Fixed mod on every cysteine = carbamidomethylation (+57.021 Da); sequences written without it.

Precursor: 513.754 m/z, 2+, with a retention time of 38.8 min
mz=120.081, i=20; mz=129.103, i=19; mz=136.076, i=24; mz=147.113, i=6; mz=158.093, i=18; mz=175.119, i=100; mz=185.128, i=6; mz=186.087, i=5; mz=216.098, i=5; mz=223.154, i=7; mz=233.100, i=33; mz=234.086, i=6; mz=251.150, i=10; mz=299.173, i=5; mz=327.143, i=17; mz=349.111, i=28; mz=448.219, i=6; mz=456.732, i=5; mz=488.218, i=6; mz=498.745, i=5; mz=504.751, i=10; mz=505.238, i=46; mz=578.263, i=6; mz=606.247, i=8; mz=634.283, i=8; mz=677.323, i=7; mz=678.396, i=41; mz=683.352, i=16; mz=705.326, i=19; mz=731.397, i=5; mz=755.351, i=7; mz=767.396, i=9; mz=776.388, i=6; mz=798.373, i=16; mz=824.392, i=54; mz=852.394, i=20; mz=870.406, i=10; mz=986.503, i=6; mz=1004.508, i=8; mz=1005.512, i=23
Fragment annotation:
ion	m/z
y1	175.119
b2	186.087
b3	299.173
b6	705.326
b7	852.394
y6-NH3	824.392
a2	158.093
a6	677.323
p-H2O++	504.751
p-NH3++	505.238
int. GINY	448.219
immonium F	120.081
immonium Y	136.076
Best match: QGINYEFR, 75%
Observed mass: 1025.493 Da

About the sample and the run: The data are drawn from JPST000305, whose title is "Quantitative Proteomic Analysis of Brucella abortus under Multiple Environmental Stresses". organism=Brucella abortus. Sample conditions: strain: 104-M; material: cells. Proteins were subjected to digestion with trypsin. MS instrument: Q Exactive.